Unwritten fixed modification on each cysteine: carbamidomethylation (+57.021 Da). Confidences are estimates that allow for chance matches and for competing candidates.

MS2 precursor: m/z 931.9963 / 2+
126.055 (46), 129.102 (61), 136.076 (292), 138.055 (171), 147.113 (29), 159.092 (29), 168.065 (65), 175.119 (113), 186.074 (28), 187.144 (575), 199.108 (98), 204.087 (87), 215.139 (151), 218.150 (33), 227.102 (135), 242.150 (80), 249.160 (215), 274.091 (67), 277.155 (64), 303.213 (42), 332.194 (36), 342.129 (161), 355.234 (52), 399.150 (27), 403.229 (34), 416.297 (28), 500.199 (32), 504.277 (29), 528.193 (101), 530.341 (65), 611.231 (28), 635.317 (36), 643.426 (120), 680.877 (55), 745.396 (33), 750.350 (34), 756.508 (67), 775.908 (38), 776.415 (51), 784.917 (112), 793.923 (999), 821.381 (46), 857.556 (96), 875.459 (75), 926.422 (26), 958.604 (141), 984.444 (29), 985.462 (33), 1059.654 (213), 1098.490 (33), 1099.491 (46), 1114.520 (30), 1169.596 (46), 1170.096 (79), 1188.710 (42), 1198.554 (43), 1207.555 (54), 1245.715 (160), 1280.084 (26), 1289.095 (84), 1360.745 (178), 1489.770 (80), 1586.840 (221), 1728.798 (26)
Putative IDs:
#1 LYPEDGETTTILNIKR | 0.99
Elemental formula: C82H135N21O28
Explained intensity: 60%
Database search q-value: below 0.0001
Protein: Vitellogenin domain-containing protein (apobb.1, A0A8C4GX89)
Residues: 131-146
Neutral mass: 1861.978 Da
Order taken from the database: G6-E7
Peaks accounted for:
| m/z | ion |
|---|---|
| 136.076 | immonium Y |
| 175.119 | y1 |
| 199.108 | int PE-CO |
| 227.102 | int PE |
| 249.160 | a2 |
| 277.155 | b2 |
| 303.213 | y2 |
| 342.129 | int PED |
| 399.150 | int PEDG |
| 416.297 | y3 |
| 528.193 | int PEDGE |
| 530.341 | y4 |
| 643.426 | y5 |
| 680.877 | y12^2 |
| 745.396 | y13^2 |
| 756.508 | y6 |
| 784.917 | y14-H2O^2 |
| 793.923 | y14^2 |
| 857.556 | y7 |
| 875.459 | y15^2 |
| 958.604 | y8 |
| 1059.654 | y9 |
| 1245.715 | y11 |
| 1360.745 | y12 |
| 1586.840 | y14 |
Probably co-isolated: TIYGEEEIKHTYQVNYADMTANAK, 3+, precursor 930.44. Ions: y1 147.113, b2 215.139, y2 218.150, y3 332.194, y4 403.229, y5 504.277, y6 635.317, y7 750.350, y8 821.381, y9 984.444, y10 1098.490

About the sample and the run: Sample from Dicentrarchus labrax. Experimental condition: material: blood serum. Proteolysis: trypsin. Which instrument? Orbitrap Exploris 480.